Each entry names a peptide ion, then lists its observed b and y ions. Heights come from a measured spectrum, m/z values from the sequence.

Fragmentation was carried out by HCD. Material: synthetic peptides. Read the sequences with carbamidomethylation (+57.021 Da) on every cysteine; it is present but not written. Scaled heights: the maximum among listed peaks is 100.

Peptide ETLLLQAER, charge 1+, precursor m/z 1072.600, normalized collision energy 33
pk 943.56 43 [y8]
pk 898.49 8 [b8]
pk 769.45 14 [b7]
pk 698.41 12 [b6]
pk 616.34 10 [y5]
pk 570.35 19 [b5]
pk 457.27 62 [b4]
pk 375.20 10 [y3]
pk 344.18 63 [b3]
pk 304.16 8 [y2]
pk 175.12 100 [y1]

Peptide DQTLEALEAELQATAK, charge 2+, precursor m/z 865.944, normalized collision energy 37
pk 1487.80 1 [y14]
pk 1386.75 3 [y13]
pk 1273.66 12 [y12]
pk 1144.62 18 [y11]
pk 1073.58 16 [y10]
pk 971.47 1 [b9]
pk 960.50 22 [y9]
pk 900.43 1 [b8]
pk 831.46 26 [y8]
pk 808.43 1 [y15(2+)]
pk 771.39 2 [b7]
pk 760.42 14 [y7]
pk 658.30 5 [b6]
pk 631.38 28 [y6]
pk 587.27 5 [b5]
pk 518.29 26 [y5]
pk 458.22 4 [b4]
pk 390.23 38 [y4]
pk 345.14 52 [b3]
pk 319.20 27 [y3]
pk 244.09 100 [b2]
pk 218.15 16 [y2]
pk 147.11 14 [y1]

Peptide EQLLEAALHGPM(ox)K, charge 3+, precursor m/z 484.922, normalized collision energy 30
pk 1082.57 4 [y10]
pk 969.48 37 [y9]
pk 840.44 41 [y8]
pk 769.40 24 [y7]
pk 698.37 23 [y6]
pk 598.33 39 [y11(2+)]
pk 585.28 56 [y5]
pk 541.79 85 [y10(2+)]
pk 503.27 2 [b9(2+)]
pk 485.24 100 [y9(2+)]
pk 448.22 56 [y4]
pk 420.72 63 [y8(2+)]
pk 391.20 13 [y3]
pk 385.20 28 [y7(2+)]
pk 371.19 5 [b3]
pk 349.69 12 [y6(2+)]
pk 294.15 3 [y2]
pk 293.14 21 [y5(2+)]
pk 258.11 26 [b2]
pk 147.11 14 [y1]

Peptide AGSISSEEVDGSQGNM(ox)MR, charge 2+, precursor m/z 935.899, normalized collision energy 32
pk 1542.62 50 [y14]
pk 1455.58 36 [y13]
pk 1368.55 18 [y12]
pk 1304.56 26 [b14]
pk 1239.51 37 [y11]
pk 1110.47 53 [y10]
pk 1011.40 100 [y9]
pk 896.37 88 [y8]
pk 860.40 7 [b9]
pk 839.35 20 [y7]
pk 761.33 13 [b8]
pk 752.32 19 [y6]
pk 632.29 8 [b7]
pk 624.26 47 [y5]
pk 567.24 14 [y4]
pk 503.25 9 [b6]
pk 453.19 13 [y3]
pk 416.21 10 [b5]
pk 329.18 10 [b4]
pk 216.10 57 [b3]
pk 175.12 29 [y1]
pk 129.07 9 [b2]

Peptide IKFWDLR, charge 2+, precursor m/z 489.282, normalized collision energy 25
pk 864.47 5 [y6]
pk 803.45 1 [b6]
pk 736.38 100 [y5]
pk 690.36 14 [b5]
pk 589.31 16 [y4]
pk 575.33 1 [b4]
pk 432.74 33 [y6(2+)]
pk 403.23 3 [y3]
pk 389.25 6 [b3]
pk 368.69 1 [y5(2+)]
pk 288.20 37 [y2]
pk 242.19 20 [b2]
pk 175.12 2 [y1]

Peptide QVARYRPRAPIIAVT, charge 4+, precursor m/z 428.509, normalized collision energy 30
pk 774.44 1 [b6]
pk 746.95 41 [b13(2+)]
pk 711.43 20 [b12(2+)]
pk 654.89 16 [b11(2+)]
pk 598.34 1 [b10(2+)]
pk 549.82 1 [b9(2+)]
pk 531.32 8 [b14(3+)]
pk 528.32 1 [y14(3+)]
pk 514.30 1 [b8(2+)]
pk 498.30 100 [b13(3+)]
pk 474.62 51 [b12(3+)]
pk 436.93 18 [b11(3+)]
pk 399.23 1 [b10(3+)]
pk 387.72 2 [b6(2+)]
pk 366.88 1 [b9(3+)]
pk 343.20 1 [b8(3+)]
pk 228.13 1 [b2]
pk 219.13 3 [y2]
pk 120.07 48 [y1]

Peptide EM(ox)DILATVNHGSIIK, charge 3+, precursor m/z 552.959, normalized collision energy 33
pk 1152.67 12 [y11]
pk 1039.59 34 [y10]
pk 968.55 39 [y9]
pk 867.50 27 [y8]
pk 790.37 1 [b7]
pk 768.44 57 [y7]
pk 690.90 18 [y13(2+)]
pk 689.32 2 [b6]
pk 654.39 35 [y6]
pk 633.38 10 [y12(2+)]
pk 618.28 2 [b5]
pk 576.84 100 [y11(2+)]
pk 520.30 100 [y10(2+)]
pk 517.33 36 [y5]
pk 505.20 6 [b4]
pk 484.78 66 [y9(2+)]
pk 460.31 7 [y4]
pk 434.26 20 [y8(2+)]
pk 392.11 10 [b3]
pk 384.72 19 [y7(2+)]
pk 373.28 4 [y3]
pk 327.70 8 [y6(2+)]
pk 277.09 13 [b2]
pk 260.20 27 [y2]
pk 147.11 58 [y1]

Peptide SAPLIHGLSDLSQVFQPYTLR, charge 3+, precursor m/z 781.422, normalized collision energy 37
pk 1418.76 3 [b14]
pk 1319.70 7 [b13]
pk 1238.65 4 [y10]
pk 1191.64 5 [b12]
pk 1151.62 5 [y9]
pk 1104.60 8 [b11]
pk 1023.56 20 [y8]
pk 991.52 20 [b10]
pk 924.49 72 [y7]
pk 876.49 3 [b9]
pk 789.46 8 [b8]
pk 777.43 25 [y6]
pk 676.38 5 [b7]
pk 676.37 5 [y11(2+)]
pk 649.37 100 [y5]
pk 619.36 9 [b6]
pk 596.32 2 [b12(2+)]
pk 552.81 2 [b11(2+)]
pk 552.31 9 [y4]
pk 496.26 3 [b10(2+)]
pk 482.30 3 [b5]
pk 389.25 9 [y3]
pk 369.21 7 [b4]
pk 325.19 7 [y5(2+)]
pk 288.20 7 [y2]
pk 256.13 5 [b3]
pk 175.12 19 [y1]
pk 159.08 8 [b2]